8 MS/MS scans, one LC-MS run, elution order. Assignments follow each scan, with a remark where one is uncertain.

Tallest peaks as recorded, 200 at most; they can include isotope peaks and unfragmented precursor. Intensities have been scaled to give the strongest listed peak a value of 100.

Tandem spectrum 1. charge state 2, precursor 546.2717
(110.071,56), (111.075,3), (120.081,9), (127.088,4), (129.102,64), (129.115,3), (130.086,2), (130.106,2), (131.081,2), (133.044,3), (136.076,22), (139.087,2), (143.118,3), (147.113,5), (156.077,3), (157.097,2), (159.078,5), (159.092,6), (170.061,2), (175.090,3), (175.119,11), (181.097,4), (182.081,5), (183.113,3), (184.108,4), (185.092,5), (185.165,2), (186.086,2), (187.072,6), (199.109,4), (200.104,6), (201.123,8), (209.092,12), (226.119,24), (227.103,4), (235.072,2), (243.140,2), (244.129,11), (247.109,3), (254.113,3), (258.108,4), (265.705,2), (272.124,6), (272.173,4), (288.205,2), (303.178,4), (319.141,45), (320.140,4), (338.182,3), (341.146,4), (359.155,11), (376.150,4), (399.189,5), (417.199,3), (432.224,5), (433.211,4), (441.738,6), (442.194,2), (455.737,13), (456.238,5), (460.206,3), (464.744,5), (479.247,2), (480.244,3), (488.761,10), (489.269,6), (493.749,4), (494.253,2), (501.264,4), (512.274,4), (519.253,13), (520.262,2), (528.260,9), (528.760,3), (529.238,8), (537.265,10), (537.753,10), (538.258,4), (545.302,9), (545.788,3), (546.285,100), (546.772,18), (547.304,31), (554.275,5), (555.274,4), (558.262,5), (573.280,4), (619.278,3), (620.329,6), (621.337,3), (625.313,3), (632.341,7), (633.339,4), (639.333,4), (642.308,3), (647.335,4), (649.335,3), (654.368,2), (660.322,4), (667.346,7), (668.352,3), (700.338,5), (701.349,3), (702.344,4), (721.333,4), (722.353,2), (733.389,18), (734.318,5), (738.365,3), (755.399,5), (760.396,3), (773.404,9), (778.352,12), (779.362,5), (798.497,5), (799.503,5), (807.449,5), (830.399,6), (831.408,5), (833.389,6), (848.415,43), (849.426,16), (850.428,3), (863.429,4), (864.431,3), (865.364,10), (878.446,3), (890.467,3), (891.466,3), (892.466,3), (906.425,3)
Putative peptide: DKDTLSIHY
ID confidence: 99%
Runners-up: -
Mods: none | Matched intensity: 40%
Annotation:
| m/z | ion |
|---|---|
| 110.071 | immonium H |
| 111.075 | immonium H isotope |
| 136.076 | immonium Y |
| 182.081 | y1 |
| 183.113 | int(LS-H2O) |
| 201.123 | int(LS) |
| 226.119 | b2-H2O |
| 227.103 | b2-NH3 |
| 244.129 | b2 |
| 319.141 | y2 |
| 320.140 | y2 isotope |
| 338.182 | int(SIH) |
| 341.146 | b3-H2O |
| 359.155 | b3 |
| 417.199 | int(DTLS) |
| 432.224 | y3 |
| 442.194 | b4-H2O |
| 455.737 | b8++ |
| 456.238 | b8++ isotope |
| 460.206 | b4 |
| 480.244 | y8-NH3++ |
| 488.761 | y8++ |
| 519.253 | y4 |
| 537.265 | parent-H2O++ |
| 537.753 | parent-NH3++ |
| 538.258 | parent-NH3++ isotope |
| 632.341 | y5 |
| 633.339 | y5 isotope |
| 642.308 | b6-H2O |
| 660.322 | b6 |
| 733.389 | y6 |
| 755.399 | b7-H2O |
| 773.404 | b7 |
| 830.399 | y7-H2O |
| 831.408 | y7-H2O isotope |
| 848.415 | y7 |
| 849.426 | y7 isotope |
| 850.428 | y7 2nd isotope |

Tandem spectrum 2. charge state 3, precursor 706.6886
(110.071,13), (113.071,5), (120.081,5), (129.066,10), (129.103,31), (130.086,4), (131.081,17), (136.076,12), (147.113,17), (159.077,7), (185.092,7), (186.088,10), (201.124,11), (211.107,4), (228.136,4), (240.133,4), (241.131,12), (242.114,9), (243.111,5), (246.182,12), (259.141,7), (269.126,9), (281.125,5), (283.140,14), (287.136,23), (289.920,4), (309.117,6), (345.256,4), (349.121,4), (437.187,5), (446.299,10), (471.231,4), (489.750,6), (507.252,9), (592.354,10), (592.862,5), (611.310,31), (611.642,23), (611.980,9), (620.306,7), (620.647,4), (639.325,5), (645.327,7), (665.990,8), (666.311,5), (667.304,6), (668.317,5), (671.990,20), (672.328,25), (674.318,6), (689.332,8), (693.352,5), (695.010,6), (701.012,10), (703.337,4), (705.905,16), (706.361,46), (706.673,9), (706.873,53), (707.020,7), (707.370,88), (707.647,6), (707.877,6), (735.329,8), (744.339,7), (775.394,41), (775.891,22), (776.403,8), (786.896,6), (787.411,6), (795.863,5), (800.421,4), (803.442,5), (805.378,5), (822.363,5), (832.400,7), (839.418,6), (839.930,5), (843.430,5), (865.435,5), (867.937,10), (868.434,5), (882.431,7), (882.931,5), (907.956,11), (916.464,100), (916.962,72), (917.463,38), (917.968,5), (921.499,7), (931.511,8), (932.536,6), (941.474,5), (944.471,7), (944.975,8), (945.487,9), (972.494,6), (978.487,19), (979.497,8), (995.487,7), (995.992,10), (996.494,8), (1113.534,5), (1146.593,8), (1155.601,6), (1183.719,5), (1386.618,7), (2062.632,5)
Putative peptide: no confident match

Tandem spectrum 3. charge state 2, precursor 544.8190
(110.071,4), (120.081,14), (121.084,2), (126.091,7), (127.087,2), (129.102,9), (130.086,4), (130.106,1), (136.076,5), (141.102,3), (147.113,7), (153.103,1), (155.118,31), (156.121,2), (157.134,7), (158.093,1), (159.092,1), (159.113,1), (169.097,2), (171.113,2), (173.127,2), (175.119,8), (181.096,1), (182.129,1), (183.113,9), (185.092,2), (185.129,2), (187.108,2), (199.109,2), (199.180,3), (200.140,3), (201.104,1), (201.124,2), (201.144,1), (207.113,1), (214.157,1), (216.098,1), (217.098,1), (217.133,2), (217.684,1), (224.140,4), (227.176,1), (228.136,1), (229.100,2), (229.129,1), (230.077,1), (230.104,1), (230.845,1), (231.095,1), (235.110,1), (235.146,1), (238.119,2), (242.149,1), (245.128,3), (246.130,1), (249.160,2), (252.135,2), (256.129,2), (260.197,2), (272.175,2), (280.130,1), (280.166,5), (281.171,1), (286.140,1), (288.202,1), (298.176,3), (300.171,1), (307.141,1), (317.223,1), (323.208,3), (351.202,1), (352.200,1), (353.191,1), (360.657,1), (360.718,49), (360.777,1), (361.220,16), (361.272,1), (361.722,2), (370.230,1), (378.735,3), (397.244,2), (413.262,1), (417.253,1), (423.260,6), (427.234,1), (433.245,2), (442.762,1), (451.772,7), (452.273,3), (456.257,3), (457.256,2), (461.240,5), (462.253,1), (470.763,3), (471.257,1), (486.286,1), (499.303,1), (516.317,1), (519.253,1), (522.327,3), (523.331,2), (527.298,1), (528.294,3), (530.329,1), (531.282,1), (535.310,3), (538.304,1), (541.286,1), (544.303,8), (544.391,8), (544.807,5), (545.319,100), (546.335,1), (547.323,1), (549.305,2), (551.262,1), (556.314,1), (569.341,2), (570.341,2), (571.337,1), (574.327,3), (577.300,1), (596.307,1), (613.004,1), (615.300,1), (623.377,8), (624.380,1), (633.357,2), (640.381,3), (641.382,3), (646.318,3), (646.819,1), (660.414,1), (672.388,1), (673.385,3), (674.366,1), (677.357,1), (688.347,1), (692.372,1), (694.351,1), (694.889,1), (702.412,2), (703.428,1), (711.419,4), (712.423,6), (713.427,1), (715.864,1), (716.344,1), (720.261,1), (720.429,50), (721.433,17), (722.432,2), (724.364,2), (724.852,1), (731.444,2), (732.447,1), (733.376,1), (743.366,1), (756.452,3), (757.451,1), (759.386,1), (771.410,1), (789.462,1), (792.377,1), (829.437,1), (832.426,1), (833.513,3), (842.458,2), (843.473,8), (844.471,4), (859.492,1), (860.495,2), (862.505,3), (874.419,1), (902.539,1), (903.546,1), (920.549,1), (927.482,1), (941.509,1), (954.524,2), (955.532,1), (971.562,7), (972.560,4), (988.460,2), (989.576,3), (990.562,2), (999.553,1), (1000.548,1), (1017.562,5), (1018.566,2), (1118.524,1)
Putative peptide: VSS(-18.01)LPTVYLK
ID confidence: 80%
Runners-up: VS(-18.01)SLPTVYLK (10%)
Annotation (top candidate):
| m/z | ion |
|---|---|
| 129.102 | y1-H2O |
| 130.086 | y1-NH3 |
| 130.106 | y1-H2O isotope |
| 136.076 | immonium Y |
| 147.113 | y1 |
| 155.118 | int(S(-18.01)L-CO) |
| 156.121 | int(S(-18.01)L-CO) isotope |
| 159.113 | a2 |
| 169.097 | b2-H2O |
| 171.113 | int(PT-CO) |
| 173.127 | int(TV-CO) |
| 181.096 | int(PT-H2O) |
| 183.113 | int(S(-18.01)L) |
| 187.108 | b2 |
| 199.109 | int(PT) |
| 201.124 | int(TV) |
| 228.136 | a3 |
| 238.119 | b3-H2O |
| 256.129 | b3 |
| 260.197 | y2 |
| 280.166 | int(S(-18.01)LP) |
| 281.171 | int(S(-18.01)LP) isotope |
| 298.176 | int(PTV) |
| 351.202 | b4-H2O |
| 352.200 | y6-NH3++ |
| 360.718 | y6++ |
| 361.220 | y6++ isotope |
| 361.722 | y6++ 2nd isotope |
| 423.260 | y3 |
| 442.762 | y8-H2O++ |
| 451.772 | y8++ |
| 452.273 | y8++ isotope |
| 461.240 | int(PTVY) |
| 486.286 | y9-H2O++ |
| 522.327 | y4 |
| 523.331 | y4 isotope |
| 549.305 | b6-H2O |
| 574.327 | int(PTVYL) |
| 623.377 | y5 |
| 624.380 | y5 isotope |
| 702.412 | y6-H2O |
| 720.429 | y6 |
| 721.433 | y6 isotope |
| 722.432 | y6 2nd isotope |
| 829.437 | b8 |
| 833.513 | y7 |
| 902.539 | y8 |
| 971.562 | y9-H2O |
| 972.560 | y9-H2O isotope |
| 989.576 | y9 |

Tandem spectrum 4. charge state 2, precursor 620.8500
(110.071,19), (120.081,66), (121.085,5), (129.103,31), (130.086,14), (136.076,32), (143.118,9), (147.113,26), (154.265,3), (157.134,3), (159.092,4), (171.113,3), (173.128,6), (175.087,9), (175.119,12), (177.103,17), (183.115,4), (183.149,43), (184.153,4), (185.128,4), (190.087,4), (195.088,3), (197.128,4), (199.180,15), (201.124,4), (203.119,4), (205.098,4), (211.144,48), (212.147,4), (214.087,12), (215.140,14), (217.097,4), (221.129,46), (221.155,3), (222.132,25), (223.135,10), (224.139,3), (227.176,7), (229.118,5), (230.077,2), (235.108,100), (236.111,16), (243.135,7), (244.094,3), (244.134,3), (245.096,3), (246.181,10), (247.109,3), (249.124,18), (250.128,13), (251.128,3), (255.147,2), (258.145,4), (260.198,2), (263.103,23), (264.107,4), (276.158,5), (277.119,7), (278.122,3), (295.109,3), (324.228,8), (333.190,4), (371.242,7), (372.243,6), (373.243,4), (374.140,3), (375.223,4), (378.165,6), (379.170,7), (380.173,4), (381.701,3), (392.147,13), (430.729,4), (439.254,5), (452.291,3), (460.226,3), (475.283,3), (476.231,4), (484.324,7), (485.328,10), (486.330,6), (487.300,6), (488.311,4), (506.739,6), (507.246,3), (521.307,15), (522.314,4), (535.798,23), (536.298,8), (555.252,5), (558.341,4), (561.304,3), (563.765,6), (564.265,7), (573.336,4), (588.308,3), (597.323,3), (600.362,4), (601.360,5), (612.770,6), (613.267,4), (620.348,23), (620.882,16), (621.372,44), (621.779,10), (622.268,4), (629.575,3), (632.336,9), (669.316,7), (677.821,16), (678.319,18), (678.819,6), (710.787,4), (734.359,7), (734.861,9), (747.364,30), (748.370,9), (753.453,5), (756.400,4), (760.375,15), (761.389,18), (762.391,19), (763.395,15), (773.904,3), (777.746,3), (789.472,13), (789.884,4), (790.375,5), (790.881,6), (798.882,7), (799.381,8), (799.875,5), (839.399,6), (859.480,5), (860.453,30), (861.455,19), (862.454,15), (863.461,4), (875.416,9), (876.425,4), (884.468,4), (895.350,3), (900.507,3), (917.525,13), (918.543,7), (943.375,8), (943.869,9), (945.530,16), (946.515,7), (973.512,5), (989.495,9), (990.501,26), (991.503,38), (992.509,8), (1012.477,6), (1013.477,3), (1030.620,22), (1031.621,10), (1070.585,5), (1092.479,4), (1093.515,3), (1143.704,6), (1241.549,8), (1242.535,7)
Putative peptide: AVPLIN(+0.98)AIDTGR
ID confidence: 85%
Runners-up: -
Mods: deamidation on N6 | Matched intensity: 11%
Annotation:
| m/z | ion |
|---|---|
| 143.118 | a2 |
| 171.113 | b2 |
| 175.119 | y1 |
| 333.190 | y3 |
| 430.729 | y8++ |
| 535.798 | y10++ |
| 536.298 | y10++ isotope |
| 561.304 | y5 |
| 632.336 | y6 |
| 747.364 | y7 |
| 748.370 | y7 isotope |
| 860.453 | y8 |
| 861.455 | y8 isotope |
| 862.454 | y8 2nd isotope |
| 863.461 | y8 3rd isotope |
| 1070.585 | y10 |

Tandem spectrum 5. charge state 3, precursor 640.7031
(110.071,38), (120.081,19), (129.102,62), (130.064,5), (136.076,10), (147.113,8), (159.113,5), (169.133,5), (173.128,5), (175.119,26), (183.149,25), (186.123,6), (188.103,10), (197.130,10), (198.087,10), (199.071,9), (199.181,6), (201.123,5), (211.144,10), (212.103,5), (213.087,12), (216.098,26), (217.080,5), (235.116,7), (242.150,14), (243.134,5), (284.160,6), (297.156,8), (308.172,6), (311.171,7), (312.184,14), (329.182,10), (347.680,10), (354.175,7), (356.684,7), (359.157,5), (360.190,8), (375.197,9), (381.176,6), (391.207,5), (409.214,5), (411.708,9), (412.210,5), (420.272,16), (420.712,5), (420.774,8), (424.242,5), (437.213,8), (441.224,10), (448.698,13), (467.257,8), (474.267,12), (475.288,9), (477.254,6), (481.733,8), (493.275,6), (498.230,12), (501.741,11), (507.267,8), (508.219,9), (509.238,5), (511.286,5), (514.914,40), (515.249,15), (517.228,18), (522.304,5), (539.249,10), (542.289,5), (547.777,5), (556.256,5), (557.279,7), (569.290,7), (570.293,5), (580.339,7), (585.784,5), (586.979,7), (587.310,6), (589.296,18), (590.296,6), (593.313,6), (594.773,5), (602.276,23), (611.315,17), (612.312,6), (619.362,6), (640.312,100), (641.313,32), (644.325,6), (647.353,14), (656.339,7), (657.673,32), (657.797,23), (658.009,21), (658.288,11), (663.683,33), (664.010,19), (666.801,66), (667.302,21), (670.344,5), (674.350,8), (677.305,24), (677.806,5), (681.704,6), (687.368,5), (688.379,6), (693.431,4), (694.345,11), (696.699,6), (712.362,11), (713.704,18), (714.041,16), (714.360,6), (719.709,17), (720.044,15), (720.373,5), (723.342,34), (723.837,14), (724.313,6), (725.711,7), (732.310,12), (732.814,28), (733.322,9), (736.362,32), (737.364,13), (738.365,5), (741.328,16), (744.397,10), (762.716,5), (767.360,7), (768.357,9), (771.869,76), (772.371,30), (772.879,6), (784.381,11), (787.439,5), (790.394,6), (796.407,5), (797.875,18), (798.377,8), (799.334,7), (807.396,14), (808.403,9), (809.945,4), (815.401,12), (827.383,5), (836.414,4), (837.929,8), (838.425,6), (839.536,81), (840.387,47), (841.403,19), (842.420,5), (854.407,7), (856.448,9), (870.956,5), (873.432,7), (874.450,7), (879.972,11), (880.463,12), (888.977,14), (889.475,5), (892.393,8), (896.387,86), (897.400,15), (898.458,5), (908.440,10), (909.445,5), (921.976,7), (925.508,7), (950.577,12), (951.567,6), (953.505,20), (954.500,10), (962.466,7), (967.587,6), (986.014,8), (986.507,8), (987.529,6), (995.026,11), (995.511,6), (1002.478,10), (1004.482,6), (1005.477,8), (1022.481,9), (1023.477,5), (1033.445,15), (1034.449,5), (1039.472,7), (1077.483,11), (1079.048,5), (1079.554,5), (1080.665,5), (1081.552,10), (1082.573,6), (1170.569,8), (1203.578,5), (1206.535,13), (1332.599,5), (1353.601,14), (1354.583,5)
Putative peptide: RPEDITQIQPQQLLLK
ID confidence: 75%
Runners-up: -
Annotation:
| m/z | ion |
|---|---|
| 129.102 | y1-H2O |
| 147.113 | y1 |
| 297.156 | b5-H2O++ |
| 347.680 | b6-H2O++ |
| 356.684 | b6++ |
| 411.708 | b7-H2O++ |
| 412.210 | b7-H2O++ isotope |
| 420.272 | y7++ |
| 420.712 | b7++ |
| 420.774 | y7++ isotope |
| 477.254 | b8++ |
| 498.230 | b4 |
| 611.315 | b5 |
| 612.312 | b5 isotope |
| 694.345 | b6-H2O |
| 712.362 | b6 |
| 839.536 | y7 |
| 925.508 | a8 |
| 953.505 | b8 |
| 954.500 | b8 isotope |
| 967.587 | y8 |

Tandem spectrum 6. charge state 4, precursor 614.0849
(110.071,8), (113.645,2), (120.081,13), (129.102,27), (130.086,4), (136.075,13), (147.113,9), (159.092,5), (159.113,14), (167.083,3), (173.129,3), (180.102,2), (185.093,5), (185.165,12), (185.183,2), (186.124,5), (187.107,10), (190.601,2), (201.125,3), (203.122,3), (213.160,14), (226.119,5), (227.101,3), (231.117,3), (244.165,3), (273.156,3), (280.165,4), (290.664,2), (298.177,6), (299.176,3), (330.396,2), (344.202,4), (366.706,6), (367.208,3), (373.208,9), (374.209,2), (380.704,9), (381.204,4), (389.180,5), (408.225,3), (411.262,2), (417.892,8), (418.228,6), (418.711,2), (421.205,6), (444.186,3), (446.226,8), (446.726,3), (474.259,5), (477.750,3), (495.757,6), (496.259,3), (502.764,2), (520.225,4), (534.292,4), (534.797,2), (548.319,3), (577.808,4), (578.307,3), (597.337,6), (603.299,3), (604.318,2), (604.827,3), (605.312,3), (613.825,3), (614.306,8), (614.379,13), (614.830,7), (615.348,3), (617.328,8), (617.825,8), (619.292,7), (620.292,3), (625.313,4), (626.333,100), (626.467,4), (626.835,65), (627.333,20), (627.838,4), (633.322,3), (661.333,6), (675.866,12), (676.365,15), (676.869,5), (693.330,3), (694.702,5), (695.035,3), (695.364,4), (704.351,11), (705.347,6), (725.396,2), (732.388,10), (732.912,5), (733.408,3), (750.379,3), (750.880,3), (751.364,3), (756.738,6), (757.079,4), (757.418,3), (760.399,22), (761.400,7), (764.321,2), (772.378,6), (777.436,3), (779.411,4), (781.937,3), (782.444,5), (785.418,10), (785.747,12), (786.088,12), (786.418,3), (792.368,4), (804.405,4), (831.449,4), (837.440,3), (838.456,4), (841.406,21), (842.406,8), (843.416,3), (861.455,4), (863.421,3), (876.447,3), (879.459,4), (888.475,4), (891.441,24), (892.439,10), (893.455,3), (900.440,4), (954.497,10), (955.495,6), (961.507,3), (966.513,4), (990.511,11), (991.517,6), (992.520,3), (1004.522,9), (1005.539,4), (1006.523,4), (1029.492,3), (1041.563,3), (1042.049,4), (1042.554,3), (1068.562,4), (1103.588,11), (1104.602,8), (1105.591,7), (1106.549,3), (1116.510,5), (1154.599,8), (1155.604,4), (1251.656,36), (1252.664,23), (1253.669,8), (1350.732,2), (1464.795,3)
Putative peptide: no reliable match

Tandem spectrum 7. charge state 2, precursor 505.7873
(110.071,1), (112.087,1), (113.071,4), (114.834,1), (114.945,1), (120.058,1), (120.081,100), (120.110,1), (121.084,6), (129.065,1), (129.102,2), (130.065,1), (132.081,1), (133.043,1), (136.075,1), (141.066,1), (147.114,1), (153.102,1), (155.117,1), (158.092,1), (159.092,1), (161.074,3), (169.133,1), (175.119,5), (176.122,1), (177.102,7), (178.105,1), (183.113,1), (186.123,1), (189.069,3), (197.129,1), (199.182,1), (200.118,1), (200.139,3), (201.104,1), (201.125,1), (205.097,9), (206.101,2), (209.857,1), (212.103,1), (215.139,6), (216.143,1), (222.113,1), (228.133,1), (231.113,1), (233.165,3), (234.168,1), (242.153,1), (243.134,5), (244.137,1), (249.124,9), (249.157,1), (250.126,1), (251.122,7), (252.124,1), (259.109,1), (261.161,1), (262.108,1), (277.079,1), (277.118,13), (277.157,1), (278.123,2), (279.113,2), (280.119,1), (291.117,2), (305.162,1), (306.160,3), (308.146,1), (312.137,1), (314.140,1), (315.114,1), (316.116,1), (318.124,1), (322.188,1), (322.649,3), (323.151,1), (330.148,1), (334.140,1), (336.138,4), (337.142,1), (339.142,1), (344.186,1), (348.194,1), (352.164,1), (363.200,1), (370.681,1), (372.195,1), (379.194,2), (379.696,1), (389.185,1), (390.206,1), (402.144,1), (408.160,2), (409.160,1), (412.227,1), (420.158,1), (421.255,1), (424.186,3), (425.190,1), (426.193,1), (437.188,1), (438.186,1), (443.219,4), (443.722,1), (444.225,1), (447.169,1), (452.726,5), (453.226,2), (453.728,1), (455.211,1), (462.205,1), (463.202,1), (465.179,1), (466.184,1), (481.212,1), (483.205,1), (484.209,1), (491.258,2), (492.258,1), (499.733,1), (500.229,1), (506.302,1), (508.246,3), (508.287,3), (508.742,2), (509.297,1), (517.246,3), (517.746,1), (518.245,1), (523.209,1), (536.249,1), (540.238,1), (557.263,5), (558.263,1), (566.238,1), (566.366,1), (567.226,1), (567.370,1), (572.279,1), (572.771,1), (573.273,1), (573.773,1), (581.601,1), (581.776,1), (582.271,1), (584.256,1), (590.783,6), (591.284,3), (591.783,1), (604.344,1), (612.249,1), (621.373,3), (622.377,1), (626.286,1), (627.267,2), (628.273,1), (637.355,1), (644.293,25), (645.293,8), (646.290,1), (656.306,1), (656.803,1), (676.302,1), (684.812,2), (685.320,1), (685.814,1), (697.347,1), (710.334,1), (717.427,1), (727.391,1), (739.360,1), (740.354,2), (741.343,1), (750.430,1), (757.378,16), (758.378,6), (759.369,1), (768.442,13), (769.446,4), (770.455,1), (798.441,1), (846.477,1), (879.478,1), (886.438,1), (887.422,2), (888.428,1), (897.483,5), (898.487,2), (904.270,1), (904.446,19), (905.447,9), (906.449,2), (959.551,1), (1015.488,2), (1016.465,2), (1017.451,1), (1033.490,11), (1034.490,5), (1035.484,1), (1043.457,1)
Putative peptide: IEFLSVFR
ID confidence: 85%
Runners-up: -
Mods: none | Matched intensity: 42%
Annotation:
| m/z | ion |
|---|---|
| 112.087 | immonium R-NH3 |
| 120.081 | immonium F |
| 121.084 | immonium F isotope |
| 158.092 | y1-NH3 |
| 175.119 | y1 |
| 176.122 | y1 isotope |
| 183.113 | int(LS-H2O) |
| 201.125 | int(LS) |
| 215.139 | a2 |
| 216.143 | a2 isotope |
| 233.165 | int(FL-CO) |
| 234.168 | int(FL-CO) isotope |
| 243.134 | b2 |
| 244.137 | b2 isotope |
| 249.124 | int(EF-CO) |
| 250.126 | int(EF-CO) isotope |
| 259.109 | int(EF-H2O) |
| 261.161 | int(FL) |
| 277.118 | int(EF) |
| 278.123 | int(EF) isotope |
| 305.162 | y2-NH3 |
| 322.188 | y2 |
| 348.194 | int(FLS) |
| 372.195 | b3-H2O |
| 390.206 | b3 |
| 421.255 | y3 |
| 491.258 | y4-NH3 |
| 492.258 | y4-NH3 isotope |
| 508.287 | y4 |
| 604.344 | y5-NH3 |
| 621.373 | y5 |
| 622.377 | y5 isotope |
| 750.430 | y6-H2O |
| 768.442 | y6 |
| 769.446 | y6 isotope |
| 770.455 | y6 2nd isotope |
| 879.478 | y7-H2O |
| 897.483 | y7 |
| 898.487 | y7 isotope |

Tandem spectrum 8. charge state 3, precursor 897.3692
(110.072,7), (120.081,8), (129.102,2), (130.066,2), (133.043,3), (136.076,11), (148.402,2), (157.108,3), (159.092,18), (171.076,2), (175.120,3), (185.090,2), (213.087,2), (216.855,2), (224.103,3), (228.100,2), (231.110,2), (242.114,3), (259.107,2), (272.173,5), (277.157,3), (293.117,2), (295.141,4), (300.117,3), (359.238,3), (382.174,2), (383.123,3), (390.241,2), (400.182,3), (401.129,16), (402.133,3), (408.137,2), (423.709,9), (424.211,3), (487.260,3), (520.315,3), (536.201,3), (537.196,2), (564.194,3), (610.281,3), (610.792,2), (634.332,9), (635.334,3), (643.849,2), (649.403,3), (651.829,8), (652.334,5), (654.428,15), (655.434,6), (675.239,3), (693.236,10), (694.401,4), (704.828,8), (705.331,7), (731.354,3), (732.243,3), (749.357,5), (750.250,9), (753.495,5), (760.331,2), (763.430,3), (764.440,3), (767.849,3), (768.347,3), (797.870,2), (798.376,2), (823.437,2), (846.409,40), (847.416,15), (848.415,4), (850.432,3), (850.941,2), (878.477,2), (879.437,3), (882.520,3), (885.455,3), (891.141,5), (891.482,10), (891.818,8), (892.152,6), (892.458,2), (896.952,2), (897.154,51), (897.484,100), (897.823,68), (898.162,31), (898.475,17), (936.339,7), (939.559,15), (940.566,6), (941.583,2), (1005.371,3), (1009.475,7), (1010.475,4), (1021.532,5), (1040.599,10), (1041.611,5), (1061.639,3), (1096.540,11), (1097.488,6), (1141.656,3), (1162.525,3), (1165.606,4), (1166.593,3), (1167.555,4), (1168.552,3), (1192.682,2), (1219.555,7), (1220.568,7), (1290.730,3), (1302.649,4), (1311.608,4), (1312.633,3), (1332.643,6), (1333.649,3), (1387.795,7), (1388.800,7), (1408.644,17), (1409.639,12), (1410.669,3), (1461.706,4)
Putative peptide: (+26.02)-DGSDYEGWC(+57.02)WPGSASYPDFTNPR
ID confidence: 85%
Runners-up: -
Mods: an acetaldehyde adduct on the N-terminus and carbamidomethylation on C9 | Matched intensity: 34%
Annotation:
| m/z | ion |
|---|---|
| 120.081 | immonium F |
| 133.043 | immonium C(cam) |
| 136.076 | immonium Y |
| 157.108 | y1-H2O |
| 159.092 | immonium W |
| 171.076 | a2 |
| 175.120 | y1 |
| 185.090 | int(PD-CO) |
| 213.087 | int(PD) |
| 224.103 | int(PGS-H2O) |
| 242.114 | int(PGS) |
| 272.173 | y2 |
| 383.123 | b4-H2O |
| 400.182 | int(PGSAS) |
| 401.129 | b4 |
| 402.133 | b4 isotope |
| 408.137 | int(DYE) |
| 423.709 | y7++ |
| 424.211 | y7++ isotope |
| 487.260 | y4 |
| 536.201 | a5 |
| 564.194 | b5 |
| 634.332 | y5 |
| 635.334 | y5 isotope |
| 693.236 | b6 |
| 704.828 | y13++ |
| 705.331 | y13++ isotope |
| 731.354 | y6-H2O |
| 732.243 | b7-H2O |
| 749.357 | y6 |
| 750.250 | b7 |
| 797.870 | y14++ |
| 798.376 | y14++ isotope |
| 846.409 | y7 |
| 847.416 | y7 isotope |
| 848.415 | y7 2nd isotope |
| 936.339 | b8 |
| 1009.475 | y8 |
| 1010.475 | y8 isotope |
| 1167.555 | y10 |
| 1168.552 | y10 isotope |
| 1311.608 | y12 |
| 1408.644 | y13 |
| 1409.639 | y13 isotope |

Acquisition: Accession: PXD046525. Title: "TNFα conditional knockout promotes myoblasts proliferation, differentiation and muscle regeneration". Sample from Mus musculus. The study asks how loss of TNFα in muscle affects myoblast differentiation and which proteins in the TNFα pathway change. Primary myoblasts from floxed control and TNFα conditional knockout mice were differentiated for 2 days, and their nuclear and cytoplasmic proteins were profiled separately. Sample conditions: material: primary myoblasts; genotype: floxed control (Tnf flox); time: 2 days differentiation; extract: cytoplasmic protein fraction. Protease: trypsin. Acquisition details: instrument Orbitrap Exploris 480, fragmentation HCD.